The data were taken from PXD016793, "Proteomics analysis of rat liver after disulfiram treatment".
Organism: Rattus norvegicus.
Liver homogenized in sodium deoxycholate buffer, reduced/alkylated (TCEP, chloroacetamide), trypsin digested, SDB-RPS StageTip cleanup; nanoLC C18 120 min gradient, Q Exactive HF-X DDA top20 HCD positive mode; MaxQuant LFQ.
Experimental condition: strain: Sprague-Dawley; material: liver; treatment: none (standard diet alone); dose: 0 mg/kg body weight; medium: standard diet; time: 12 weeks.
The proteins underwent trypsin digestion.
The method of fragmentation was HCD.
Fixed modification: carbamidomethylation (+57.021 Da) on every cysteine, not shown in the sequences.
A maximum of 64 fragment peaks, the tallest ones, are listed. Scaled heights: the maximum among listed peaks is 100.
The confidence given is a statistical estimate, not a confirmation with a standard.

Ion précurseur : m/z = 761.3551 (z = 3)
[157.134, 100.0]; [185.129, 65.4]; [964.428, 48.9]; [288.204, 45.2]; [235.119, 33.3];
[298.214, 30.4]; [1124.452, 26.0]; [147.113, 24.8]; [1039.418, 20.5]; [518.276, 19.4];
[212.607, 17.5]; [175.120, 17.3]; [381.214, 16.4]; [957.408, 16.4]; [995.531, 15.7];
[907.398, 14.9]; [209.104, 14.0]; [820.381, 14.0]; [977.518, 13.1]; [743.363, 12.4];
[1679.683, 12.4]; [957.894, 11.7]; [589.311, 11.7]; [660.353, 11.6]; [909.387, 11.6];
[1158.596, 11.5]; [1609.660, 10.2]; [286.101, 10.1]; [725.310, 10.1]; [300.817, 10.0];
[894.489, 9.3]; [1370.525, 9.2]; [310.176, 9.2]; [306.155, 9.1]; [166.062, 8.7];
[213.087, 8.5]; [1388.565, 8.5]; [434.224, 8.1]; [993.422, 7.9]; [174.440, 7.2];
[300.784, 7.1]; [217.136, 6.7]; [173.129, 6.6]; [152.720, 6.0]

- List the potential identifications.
  #1 AIIAPHAGYTYCGSCAAHAYK	99%

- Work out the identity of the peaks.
  147.113 -> y1, 157.134 -> a2, 185.129 -> b2, 209.104 -> HA internal, 235.119 -> PH internal, 298.214 -> b3, 306.155 -> APH internal, 310.176 -> y2, 381.214 -> y3, 518.276 -> y4, 589.311 -> y5, 660.353 -> y6, 820.381 -> y7, 894.489 -> b9, 907.398 -> y8, 957.408 -> y17^2, 964.428 -> y9, 977.518 -> b10-H2O, 995.531 -> b10, 1124.452 -> y10, 1158.596 -> b11, 1388.565 -> y12, 1679.683 -> y15

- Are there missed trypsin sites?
  It has none.

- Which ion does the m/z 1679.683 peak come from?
  Identity of m/z 1679.683: y15 - the last 15 residues (AGYTYCGSCAAHAYK), charge 1+.

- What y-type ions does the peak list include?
  y1, y2, y3, y4, y5, y6, y7, y8, y9, y10, y12, y15 and y17.

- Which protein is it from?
  Protein MEMO1 (Memo1, Q4QQR9), residues 44 to 64.